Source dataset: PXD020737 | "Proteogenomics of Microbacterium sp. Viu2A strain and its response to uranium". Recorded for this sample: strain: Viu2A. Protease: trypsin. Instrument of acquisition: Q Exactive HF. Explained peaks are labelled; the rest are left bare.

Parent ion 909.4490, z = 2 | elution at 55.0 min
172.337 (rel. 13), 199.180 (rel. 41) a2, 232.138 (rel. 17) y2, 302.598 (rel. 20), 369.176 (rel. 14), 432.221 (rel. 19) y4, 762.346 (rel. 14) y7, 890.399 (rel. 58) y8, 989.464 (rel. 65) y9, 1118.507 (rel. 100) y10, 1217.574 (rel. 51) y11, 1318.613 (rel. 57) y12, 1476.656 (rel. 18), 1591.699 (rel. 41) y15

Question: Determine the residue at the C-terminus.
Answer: R, that is, arginine.

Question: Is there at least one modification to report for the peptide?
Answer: No reportable modification.

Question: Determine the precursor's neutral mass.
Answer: That works out to 1816.883 Da: (m/z − 1.00728) × 2.

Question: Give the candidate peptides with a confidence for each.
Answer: ILDGTTVEVQNTDAEGR
Confidence: 99%

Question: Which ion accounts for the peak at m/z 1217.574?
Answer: The peak at m/z 1217.574 is the ion y11, which here means the last 11 residues (VEVQNTDAEGR), charge 1+.

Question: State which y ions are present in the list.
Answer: y2, y4, y7, y8, y9, y10, y11, y12 and y15.